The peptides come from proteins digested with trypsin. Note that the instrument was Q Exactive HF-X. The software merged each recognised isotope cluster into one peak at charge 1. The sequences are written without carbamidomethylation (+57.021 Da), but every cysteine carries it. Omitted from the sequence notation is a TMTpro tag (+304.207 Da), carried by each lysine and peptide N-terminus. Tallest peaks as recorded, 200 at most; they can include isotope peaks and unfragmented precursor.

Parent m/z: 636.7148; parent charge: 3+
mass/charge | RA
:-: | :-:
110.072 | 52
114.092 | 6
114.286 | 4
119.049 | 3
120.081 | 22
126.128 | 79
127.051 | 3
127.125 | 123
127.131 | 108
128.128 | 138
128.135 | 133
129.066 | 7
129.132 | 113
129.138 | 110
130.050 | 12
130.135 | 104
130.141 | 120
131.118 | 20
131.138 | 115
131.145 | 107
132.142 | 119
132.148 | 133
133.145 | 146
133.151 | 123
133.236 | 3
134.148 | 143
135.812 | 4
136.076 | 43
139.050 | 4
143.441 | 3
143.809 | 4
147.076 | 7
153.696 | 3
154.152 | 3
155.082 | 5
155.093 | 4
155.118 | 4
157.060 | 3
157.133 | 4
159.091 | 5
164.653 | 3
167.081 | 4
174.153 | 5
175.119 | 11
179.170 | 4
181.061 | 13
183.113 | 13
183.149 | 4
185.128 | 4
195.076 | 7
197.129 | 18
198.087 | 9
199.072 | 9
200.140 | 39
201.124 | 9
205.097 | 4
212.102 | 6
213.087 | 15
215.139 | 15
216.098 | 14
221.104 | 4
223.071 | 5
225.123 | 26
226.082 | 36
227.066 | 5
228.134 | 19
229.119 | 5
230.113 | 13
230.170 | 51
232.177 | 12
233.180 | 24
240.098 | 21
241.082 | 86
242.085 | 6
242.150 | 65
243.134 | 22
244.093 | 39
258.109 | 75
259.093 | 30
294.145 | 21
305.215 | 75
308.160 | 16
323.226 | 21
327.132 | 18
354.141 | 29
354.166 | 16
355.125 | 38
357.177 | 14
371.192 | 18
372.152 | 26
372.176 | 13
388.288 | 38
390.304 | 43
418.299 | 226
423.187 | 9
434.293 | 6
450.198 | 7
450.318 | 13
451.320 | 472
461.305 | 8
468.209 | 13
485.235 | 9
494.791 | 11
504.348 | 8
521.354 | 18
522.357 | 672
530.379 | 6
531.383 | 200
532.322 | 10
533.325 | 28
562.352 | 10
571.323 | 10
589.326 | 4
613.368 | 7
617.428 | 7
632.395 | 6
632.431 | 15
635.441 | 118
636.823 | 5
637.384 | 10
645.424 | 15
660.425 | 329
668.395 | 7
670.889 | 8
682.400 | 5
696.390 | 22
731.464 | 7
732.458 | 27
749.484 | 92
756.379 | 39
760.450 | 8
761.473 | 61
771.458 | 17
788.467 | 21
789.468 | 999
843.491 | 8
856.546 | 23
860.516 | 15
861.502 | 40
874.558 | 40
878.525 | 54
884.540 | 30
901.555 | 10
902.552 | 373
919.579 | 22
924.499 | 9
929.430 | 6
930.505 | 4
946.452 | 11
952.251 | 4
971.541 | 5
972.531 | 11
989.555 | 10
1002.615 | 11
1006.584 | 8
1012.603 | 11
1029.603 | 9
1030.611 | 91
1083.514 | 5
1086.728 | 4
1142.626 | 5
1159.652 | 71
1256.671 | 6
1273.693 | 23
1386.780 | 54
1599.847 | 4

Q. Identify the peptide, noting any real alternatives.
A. ILEELQENLAK
Reliability: 0.99

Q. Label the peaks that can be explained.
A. 126.128 (reporter ion); 127.125 (reporter ion); 127.131 (reporter ion); 128.128 (reporter ion); 128.135 (reporter ion); 129.132 (reporter ion); 129.138 (reporter ion); 130.135 (reporter ion); 130.141 (reporter ion); 131.138 (reporter ion); 131.145 (reporter ion); 132.142 (reporter ion); 132.148 (reporter ion); 133.145 (reporter ion); 133.151 (reporter ion); 134.148 (reporter ion); 157.133 (int. LA-CO); 185.128 (int. LA); 200.140 (int. NL-CO); 215.139 (int. LE-CO); 216.098 (int. EN-CO); 225.123 (int. LE-H2O); 226.082 (int. EN-H2O); 228.134 (int. NL); 230.113 (int. QE-CO); 240.098 (int. QE-H2O); 241.082 (int. EE-H2O); 242.085 (int. EE-H2O M+1); 242.150 (int. LQ); 243.134 (int. LE); 244.093 (int. EN); 258.109 (int. QE); 259.093 (int. EE); 305.215 (tag ion); 354.141 (int. QEN-H2O); 354.166 (int. LEE-H2O); 357.177 (int. ENL); 371.192 (int. ELQ); 372.152 (int. QEN); 372.176 (int. LEE); 390.304 (a1); 418.299 (b1); 434.293 (y1-NH3); 451.320 (y1); 485.235 (int. LQEN); 494.791 (y6-H2O++); 504.348 (y2-H2O); 522.357 (y2); 531.383 (b2); 617.428 (y3-H2O); 632.431 (a3); 660.425 (b3); 732.458 (y4-NH3); 749.484 (y4); 761.473 (a4); 771.458 (b4-H2O); 789.468 (b4); 860.516 (y5-H2O); 861.502 (y5-NH3); 874.558 (a5); 878.525 (y5); 884.540 (b5-H2O); 902.552 (b5); 989.555 (y6-NH3); 1002.615 (a6); 1006.584 (y6); 1012.603 (b6-H2O); 1030.611 (b6); 1142.626 (b7-NH3); 1159.652 (b7); 1256.671 (b8-NH3); 1273.693 (b8); 1386.780 (b9)

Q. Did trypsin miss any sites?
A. There are none.

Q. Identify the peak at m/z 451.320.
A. Peak at m/z 451.320, assigned y1: the last residue (K), charge 1+.